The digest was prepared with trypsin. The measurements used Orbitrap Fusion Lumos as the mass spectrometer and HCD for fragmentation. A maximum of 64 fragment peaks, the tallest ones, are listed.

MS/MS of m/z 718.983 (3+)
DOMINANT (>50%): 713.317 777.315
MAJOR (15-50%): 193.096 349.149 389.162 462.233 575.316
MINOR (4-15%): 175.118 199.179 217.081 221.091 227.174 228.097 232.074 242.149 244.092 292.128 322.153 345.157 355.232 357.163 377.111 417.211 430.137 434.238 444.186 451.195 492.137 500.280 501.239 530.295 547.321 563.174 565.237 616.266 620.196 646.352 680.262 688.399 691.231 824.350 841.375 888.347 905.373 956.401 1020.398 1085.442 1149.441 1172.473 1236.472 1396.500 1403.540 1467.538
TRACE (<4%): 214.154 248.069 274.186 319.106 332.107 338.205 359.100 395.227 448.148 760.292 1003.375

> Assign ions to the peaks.
mz,ion
175.12,y1
193.10,a2
199.18,int LL-CO
214.15,int QL-CO
217.08,int SE
221.09,b2
227.17,int LL
232.07,int AC[Carbamidomethyl]
242.15,int QL
244.09,int DQ
248.07,int C[Carbamidomethyl]S
292.13,int YQ
319.11,int AC[Carbamidomethyl]S
322.15,y2
332.11,int SED
345.16,int IAC[Carbamidomethyl]
349.15,b3
355.23,int QLL
357.16,y6-CH4SO^2
359.10,int C[Carbamidomethyl]SE-H2O
377.11,int C[Carbamidomethyl]SE
389.16,y6^2
434.24,a4
444.19,y7-H2O^2
448.15,int AC[Carbamidomethyl]SE
451.20,y3
462.23,b4
492.14,int C[Carbamidomethyl]SED
501.24,y4-CH4SO
547.32,a5
565.24,y4
575.32,b5
616.27,y5-CH4SO
680.26,y5
688.40,b6
713.32,y6-CH4SO
760.29,y6-NH3
777.32,y6
841.38,y7-CH4SO
888.35,y7-NH3
905.37,y7
956.40,y8-CH4SO
1003.38,y8-NH3
1020.40,y8
1085.44,y9-CH4SO
1149.44,y9
1172.47,y10-CH4SO
1236.47,y10
1396.50,y11
1403.54,y12-CH4SO
1467.54,y12

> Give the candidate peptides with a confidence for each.
1. GYQLLIAC[Carbamidomethyl]SEDQPDNEM[Oxidation]R [0.99]

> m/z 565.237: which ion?
That peak, m/z 565.237, is y4: the last 4 residues (NEMR), charge 1+.

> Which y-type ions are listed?
y1, y2, y3, y4, y5, y6, y7, y8, y9, y10, y11 and y12.